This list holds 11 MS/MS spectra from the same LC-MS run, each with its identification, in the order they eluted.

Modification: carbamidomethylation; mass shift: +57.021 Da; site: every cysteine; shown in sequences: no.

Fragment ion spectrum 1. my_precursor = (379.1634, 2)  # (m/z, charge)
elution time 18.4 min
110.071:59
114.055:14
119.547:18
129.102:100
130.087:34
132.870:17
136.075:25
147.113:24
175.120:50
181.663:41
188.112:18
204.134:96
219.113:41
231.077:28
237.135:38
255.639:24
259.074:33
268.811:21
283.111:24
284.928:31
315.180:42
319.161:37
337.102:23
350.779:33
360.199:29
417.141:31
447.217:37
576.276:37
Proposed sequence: M[Oxidation]YGADGK (0.99)
Labelled peaks: 129.102 y1-H2O+, 130.087 y1-NH3+, 136.075 immonium Y, 147.113 y1+, 204.134 y2+, 283.111 a2+, 319.161 y3+, 447.217 y5+

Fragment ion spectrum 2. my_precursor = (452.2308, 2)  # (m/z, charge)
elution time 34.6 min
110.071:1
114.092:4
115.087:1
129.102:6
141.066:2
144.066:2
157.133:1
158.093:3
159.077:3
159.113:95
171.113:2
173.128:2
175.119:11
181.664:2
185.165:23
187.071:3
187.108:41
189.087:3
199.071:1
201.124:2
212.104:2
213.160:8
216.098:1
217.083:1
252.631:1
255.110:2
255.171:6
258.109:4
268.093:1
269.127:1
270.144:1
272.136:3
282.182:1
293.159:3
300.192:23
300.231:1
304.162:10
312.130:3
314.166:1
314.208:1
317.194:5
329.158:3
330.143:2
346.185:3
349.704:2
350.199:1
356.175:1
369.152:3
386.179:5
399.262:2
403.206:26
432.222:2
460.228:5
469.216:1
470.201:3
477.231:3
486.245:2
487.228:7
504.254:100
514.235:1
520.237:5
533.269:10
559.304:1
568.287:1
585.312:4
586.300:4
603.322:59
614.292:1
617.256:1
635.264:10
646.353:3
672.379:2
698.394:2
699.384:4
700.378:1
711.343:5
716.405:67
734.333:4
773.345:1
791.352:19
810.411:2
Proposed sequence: ADALTDAAR (0.90)
Labelled peaks: 158.093 y1-NH3+, 159.077 a2+, 175.119 y1+, 187.071 b2+, 258.109 b3+, 317.194 y3+, 432.222 y4+, 533.269 y5+, 646.353 y6+, 699.384 y7-H2O+
Probably mixed in: SVLVTGGNR, charge 2, m/z 451.76; its peaks: 187.108 b2+, 300.192 b3+, 346.185 y3+, 399.262 b4+, 403.206 y4+, 504.254 y5+, 603.322 y6+, 716.405 y7+

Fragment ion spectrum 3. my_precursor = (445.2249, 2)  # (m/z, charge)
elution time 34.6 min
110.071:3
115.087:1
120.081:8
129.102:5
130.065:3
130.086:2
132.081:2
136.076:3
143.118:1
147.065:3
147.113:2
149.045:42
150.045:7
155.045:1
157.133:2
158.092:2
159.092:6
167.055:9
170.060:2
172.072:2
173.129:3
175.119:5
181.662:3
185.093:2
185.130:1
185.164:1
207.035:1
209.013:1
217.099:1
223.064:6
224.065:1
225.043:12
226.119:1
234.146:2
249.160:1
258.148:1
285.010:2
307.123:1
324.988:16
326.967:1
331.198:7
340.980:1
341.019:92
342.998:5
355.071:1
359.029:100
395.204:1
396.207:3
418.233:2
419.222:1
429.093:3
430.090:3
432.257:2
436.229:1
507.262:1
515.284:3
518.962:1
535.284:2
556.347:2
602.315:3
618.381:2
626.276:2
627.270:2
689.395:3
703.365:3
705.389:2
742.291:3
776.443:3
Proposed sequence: WTSPSPSK (0.90)
Labelled peaks: 129.102 y1-H2O+, 130.086 y1-NH3+, 147.113 y1+, 159.092 immonium W, 234.146 y2+, 258.148 y5++, 331.198 y3+, 418.233 y4+, 515.284 y5+, 602.315 y6+, 703.365 y7+

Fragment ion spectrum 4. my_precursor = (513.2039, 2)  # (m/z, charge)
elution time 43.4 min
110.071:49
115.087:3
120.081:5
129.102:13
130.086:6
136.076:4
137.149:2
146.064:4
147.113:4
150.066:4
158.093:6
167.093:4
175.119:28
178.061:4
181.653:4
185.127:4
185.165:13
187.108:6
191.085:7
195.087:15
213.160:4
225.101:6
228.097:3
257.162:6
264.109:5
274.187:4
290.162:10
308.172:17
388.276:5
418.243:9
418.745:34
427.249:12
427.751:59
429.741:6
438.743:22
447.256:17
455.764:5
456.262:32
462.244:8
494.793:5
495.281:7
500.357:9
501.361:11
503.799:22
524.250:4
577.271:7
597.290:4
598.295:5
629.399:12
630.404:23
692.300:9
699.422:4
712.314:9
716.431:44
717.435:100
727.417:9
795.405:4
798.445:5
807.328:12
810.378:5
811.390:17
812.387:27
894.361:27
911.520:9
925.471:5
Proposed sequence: MSDDDWTR (0.90)
Labelled peaks: 158.093 y1-NH3+, 175.119 y1+, 191.085 a2+, 462.244 y3+, 577.271 y4+, 692.300 y5+, 807.328 y6+, 894.361 y7+
Probably mixed in: LGHSEIIVR, charge 2, m/z 512.30; its peaks: 274.187 y2+, 308.172 b3+, 500.357 y4+, 524.250 b5+, 629.399 y5+, 716.431 y6+

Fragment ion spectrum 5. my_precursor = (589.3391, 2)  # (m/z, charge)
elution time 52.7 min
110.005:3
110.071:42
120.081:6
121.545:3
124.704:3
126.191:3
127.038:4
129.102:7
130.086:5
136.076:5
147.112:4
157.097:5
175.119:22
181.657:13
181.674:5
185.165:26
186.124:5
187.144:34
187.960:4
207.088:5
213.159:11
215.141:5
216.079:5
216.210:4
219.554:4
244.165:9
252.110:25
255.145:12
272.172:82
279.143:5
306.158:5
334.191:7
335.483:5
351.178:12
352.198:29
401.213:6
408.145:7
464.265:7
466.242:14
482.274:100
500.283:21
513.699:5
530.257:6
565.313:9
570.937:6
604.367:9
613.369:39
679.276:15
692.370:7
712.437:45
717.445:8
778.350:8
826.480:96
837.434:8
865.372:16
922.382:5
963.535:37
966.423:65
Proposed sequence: TIHNVLVEPR (0.99)
Labelled peaks: 110.071 immonium H, 175.119 y1+, 185.165 VL-CO internal, 187.144 a2+, 213.159 VL internal, 215.141 b2+, 252.110 HN internal, 255.145 y2-NH3+, 272.172 y2+, 334.191 b3-H2O+, 351.178 HNV internal, 352.198 b3+, 401.213 y3+, 464.265 IHNV internal, 466.242 b4+, 482.274 y8++, 500.283 y4+, 565.313 b5+, 613.369 y5+, 712.437 y6+, 826.480 y7+, 963.535 y8+

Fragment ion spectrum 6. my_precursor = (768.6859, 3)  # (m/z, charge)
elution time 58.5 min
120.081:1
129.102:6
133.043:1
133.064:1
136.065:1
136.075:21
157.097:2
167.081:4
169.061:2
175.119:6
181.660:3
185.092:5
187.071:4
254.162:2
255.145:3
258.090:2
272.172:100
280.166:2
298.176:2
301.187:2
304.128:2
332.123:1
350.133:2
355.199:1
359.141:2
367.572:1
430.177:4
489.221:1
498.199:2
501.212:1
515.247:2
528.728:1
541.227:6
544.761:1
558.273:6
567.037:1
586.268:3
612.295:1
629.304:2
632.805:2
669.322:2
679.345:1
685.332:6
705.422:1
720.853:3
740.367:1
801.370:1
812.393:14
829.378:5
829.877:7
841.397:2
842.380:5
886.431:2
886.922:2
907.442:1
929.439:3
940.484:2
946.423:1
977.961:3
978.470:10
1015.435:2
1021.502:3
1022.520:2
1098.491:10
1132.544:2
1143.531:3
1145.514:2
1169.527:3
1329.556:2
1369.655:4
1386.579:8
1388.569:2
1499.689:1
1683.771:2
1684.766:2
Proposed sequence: EGYPSIGCAPCTAKPAEGADPR (0.99)
Labelled peaks: 133.043 immonium C(cam), 136.075 immonium Y, 157.097 PS-CO internal, 167.081 PS-H2O internal, 169.061 b2-H2O+, 175.119 y1+, 185.092 PS internal, 187.071 b2+, 254.162 y2-H2O+, 255.145 y2-NH3+, 258.090 PC internal, 272.172 y2+, 280.166 PSI-H2O internal, 298.176 PSI internal, 301.187 TAK internal, 332.123 b3-H2O+, 350.133 b3+, 355.199 PSIG internal, 359.141 PCT internal, 430.177 APCT internal, 541.227 PAEGAD internal, 558.273 PCTAK internal, 586.268 PSIGCA internal, 629.304 b6-H2O+, 685.332 y13++, 720.853 y14++, 812.393 y8+, 829.378 y16++, 829.877 y16++ isotope, 929.439 y18++, 940.484 y9+, 977.961 y19++, 1369.655 y13+

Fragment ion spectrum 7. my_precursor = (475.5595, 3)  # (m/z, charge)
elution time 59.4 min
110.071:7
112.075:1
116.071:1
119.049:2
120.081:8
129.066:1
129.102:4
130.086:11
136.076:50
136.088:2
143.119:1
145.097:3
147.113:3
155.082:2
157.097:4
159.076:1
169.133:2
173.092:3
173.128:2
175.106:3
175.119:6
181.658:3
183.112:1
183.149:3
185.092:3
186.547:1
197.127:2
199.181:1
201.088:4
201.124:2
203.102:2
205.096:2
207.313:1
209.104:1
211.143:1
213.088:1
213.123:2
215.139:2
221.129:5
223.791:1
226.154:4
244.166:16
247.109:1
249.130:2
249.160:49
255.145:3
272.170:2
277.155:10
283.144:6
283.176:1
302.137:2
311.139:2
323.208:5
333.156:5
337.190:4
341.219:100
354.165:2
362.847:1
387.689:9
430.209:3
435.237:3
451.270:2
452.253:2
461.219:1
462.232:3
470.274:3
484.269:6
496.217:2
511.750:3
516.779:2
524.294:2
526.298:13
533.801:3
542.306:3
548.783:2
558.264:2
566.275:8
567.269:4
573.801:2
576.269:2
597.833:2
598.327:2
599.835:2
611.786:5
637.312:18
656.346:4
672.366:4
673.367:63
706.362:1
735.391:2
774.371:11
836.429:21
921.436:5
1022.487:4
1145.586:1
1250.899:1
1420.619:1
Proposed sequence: TTAETFHAMYPR (0.99)
Labelled peaks: 110.071 immonium H, 120.081 immonium F, 136.076 immonium Y, 175.106 a2+, 175.119 y1+, 185.092 b2-H2O+, 203.102 b2+, 255.145 y2-NH3+, 272.170 y2+, 387.689 y6++, 435.237 y3+, 461.219 y7++, 511.750 y8++, 566.275 y4+, 567.269 y9-H2O++, 576.269 y9++, 611.786 y10++, 637.312 y5+, 774.371 y6+, 921.436 y7+, 1022.487 y8+

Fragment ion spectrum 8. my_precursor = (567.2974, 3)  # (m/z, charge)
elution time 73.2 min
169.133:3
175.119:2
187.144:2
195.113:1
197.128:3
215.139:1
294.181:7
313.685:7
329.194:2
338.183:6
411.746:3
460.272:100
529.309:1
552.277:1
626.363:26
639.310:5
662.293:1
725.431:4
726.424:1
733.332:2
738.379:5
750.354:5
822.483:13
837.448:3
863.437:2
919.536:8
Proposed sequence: QHAVGADAIVVSVDYR (0.90)
Labelled peaks: 175.119 y1+, 338.183 y2+, 552.277 y4+, 639.310 y5+, 662.293 b7-NH3+, 733.332 b8-NH3+, 738.379 y6+, 750.354 b8+, 837.448 y7+, 863.437 b9+
Probably mixed in: LTPPVPSIPGR, charge 2, m/z 567.34; its peaks: 215.139 b2+, 329.194 y3+, 529.309 y5+, 626.363 y6+, 725.431 y7+, 822.483 y8+, 919.536 y9+

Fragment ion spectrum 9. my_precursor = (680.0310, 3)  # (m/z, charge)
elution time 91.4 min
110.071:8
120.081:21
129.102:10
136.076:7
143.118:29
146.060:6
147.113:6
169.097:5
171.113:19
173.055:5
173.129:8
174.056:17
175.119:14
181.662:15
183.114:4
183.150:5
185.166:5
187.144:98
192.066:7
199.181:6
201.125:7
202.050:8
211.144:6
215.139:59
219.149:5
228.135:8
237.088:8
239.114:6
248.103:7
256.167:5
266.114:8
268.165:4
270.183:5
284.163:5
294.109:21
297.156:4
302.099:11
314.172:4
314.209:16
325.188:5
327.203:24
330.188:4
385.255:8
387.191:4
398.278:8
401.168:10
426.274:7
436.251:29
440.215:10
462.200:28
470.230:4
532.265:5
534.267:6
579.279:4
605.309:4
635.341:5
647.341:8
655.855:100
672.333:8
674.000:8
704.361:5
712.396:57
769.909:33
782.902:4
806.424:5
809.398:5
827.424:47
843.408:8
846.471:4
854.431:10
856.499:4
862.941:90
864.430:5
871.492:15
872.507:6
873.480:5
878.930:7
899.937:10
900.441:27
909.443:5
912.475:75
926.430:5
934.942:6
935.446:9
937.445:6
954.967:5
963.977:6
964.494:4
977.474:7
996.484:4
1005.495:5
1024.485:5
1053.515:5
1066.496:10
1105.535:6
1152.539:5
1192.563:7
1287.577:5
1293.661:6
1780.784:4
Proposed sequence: TLVADDIPLNDGCLRPLR (0.90)
Labelled peaks: 143.118 VA-CO internal, 171.113 VA internal, 173.055 DG internal, 175.119 y1+, 183.150 IP-CO internal, 187.144 a2+, 211.144 IP internal, 215.139 b2+, 228.135 LN internal, 302.099 ADD internal, 314.209 b3+, 325.188 PLN internal, 385.255 y3+, 401.168 VADD internal, 436.251 y7++, 440.215 PLND internal, 647.341 y11-NH3++, 655.855 y11++, 712.396 y12++, 769.909 y13++, 827.424 b15++, 854.431 y15-NH3++, 862.941 y15++, 871.492 y7+, 912.475 y16++

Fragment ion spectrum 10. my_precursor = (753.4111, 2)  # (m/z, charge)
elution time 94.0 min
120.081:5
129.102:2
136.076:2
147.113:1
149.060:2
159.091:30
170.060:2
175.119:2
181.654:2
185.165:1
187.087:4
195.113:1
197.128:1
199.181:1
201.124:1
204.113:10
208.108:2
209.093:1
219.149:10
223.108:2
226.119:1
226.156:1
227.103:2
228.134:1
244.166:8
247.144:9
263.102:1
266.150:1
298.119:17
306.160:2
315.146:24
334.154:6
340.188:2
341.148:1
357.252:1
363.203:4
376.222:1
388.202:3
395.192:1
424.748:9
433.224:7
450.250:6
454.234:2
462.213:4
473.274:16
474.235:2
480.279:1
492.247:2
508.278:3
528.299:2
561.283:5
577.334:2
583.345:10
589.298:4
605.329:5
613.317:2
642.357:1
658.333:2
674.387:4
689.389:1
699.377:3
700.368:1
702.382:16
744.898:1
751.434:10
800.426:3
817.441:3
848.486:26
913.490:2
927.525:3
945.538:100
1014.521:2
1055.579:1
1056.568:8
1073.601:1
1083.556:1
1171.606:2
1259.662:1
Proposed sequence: VFWQPPPAPEIPK (0.99)
Labelled peaks: 120.081 immonium F, 129.102 y1-H2O+, 147.113 y1+, 159.091 immonium W, 195.113 PP internal, 209.093 PE-H2O internal, 219.149 a2+, 226.119 QP internal, 226.156 y2-H2O+, 227.103 PE internal, 244.166 y2+, 247.144 b2+, 266.150 PPA internal, 306.160 FW-CO internal, 315.146 WQ internal, 334.154 FW internal, 340.188 PEI internal, 357.252 y3+, 363.203 PPPA internal, 376.222 y7++, 395.192 PAPE internal, 424.748 y8++, 433.224 b3+, 462.213 FWQ internal, 473.274 y9++, 492.247 PPAPE internal, 508.278 PAPEI internal, 528.299 y10-H2O++, 561.283 b4+, 583.345 y5+, 589.298 PPPAPE internal, 605.329 PPAPEI internal, 658.333 b5+, 744.898 p-NH3++, 751.434 y7+, 848.486 y8+, 927.525 y9-H2O+, 945.538 y9+, 1055.579 y10-H2O+, 1056.568 y10-NH3+, 1073.601 y10+

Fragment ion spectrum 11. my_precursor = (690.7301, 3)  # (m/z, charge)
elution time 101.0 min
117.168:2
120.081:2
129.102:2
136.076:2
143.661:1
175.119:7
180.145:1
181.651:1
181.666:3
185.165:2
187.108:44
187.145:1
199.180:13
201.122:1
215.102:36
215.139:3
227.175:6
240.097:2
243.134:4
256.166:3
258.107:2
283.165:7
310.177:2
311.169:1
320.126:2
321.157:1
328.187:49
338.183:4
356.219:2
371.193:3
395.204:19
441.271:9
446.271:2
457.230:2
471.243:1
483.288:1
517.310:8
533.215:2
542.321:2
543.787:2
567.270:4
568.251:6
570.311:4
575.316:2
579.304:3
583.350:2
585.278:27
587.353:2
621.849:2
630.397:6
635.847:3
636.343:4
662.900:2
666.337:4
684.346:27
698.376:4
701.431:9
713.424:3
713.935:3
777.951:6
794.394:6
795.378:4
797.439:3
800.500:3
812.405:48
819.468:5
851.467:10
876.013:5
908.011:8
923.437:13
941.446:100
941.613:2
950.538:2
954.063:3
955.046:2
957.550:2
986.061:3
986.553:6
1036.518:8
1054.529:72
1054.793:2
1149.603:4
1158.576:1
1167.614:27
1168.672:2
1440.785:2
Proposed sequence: VGVLM[Oxidation]ETRPSALVAIAALSR (0.90)
Labelled peaks: 129.102 a2+, 175.119 y1+, 256.166 b3+, 446.271 y4+, 517.310 y5+, 543.787 b10++, 579.304 b11++, 630.397 y6+, 635.847 b12++, 636.343 b12++ isotope, 662.900 y13++, 701.431 y7+, 713.424 y14++, 777.951 y15++, 800.500 y8+, 819.468 y16-CH4SO++, 851.467 y16++, 876.013 y17-CH4SO++, 908.011 y17++, 954.063 y19-CH4SO++, 957.550 y18++, 986.061 y19++, 1440.785 b14+
Probably mixed in: DVLLEQVWGYR, charge 2, m/z 689.36; its peaks: 215.102 b2+, 328.187 b3+, 338.183 y2+, 395.204 y3+, 441.271 b4+, 570.311 b5+, 698.376 b6+, 797.439 b7+

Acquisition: Sampled organism(s): Mycobacterium tuberculosis H37Rv. The study uses induction of the ribosome-stalling toxin VapC4 in Mycobacterium tuberculosis to find newly synthesized proteins and help annotate open reading frames. A vapC4 expression plasmid was induced (or not) with anhydrotetracycline in a parental strain and a vapBC4 deletion strain, and nascent proteins were labelled and enriched. Digestion: trypsin. For these measurements the instrument was Orbitrap Eclipse.